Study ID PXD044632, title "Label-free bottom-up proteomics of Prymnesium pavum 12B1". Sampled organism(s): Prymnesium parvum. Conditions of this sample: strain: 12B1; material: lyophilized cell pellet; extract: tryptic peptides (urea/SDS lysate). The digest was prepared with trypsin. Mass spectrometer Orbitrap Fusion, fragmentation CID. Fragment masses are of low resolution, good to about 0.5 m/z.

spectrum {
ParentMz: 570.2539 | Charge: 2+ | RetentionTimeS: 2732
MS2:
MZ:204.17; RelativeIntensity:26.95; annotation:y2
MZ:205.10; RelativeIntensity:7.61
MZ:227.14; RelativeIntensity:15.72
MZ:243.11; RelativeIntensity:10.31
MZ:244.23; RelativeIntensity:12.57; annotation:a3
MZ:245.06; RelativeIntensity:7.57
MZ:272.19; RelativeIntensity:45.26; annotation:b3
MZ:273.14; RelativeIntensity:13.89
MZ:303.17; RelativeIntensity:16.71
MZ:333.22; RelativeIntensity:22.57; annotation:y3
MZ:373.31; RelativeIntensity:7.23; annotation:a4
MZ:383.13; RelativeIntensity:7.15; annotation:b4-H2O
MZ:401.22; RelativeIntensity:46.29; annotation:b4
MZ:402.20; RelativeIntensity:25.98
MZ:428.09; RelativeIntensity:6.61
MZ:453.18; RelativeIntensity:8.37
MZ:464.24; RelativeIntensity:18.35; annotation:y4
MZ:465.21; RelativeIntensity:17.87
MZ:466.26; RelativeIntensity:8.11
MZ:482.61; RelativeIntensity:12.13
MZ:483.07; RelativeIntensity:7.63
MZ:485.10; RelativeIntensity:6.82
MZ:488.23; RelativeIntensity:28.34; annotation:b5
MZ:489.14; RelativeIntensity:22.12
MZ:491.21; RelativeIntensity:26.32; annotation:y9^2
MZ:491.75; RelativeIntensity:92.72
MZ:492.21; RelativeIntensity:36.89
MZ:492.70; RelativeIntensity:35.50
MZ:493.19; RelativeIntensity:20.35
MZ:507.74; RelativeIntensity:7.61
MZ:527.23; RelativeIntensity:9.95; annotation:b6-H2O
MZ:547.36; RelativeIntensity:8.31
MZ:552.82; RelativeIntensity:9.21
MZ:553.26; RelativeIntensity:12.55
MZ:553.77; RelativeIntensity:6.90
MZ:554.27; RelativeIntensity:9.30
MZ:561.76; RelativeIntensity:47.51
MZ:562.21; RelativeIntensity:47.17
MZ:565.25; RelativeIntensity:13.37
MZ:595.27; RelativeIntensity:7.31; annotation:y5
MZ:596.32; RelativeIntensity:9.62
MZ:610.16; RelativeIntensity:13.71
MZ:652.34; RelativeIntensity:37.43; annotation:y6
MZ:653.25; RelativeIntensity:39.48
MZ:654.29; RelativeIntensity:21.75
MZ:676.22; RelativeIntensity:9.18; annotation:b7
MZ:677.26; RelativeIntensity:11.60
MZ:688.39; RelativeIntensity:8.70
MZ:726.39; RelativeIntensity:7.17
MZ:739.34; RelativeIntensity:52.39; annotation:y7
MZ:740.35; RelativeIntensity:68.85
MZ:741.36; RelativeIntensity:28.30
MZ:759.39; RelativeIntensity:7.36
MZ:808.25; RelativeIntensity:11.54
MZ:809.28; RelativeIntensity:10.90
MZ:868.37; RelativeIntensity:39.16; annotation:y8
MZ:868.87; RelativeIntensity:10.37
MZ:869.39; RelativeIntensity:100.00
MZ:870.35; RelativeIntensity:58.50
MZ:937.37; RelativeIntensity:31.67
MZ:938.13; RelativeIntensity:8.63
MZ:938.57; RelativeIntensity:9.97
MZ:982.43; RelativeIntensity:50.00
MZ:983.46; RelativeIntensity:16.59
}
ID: SAIESGMMEGK
Chance of being right: 99%
Modified residues: none
Elemental formula: C45H78N12O18S2
Calculated mass: 1138.4998 Da
Precursor error: -5.8 ppm
Intensity explained: 27%
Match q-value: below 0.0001
Precursor neutral mass: 1138.493 Da
Stretches of unproven order: S1-A2, G10-K11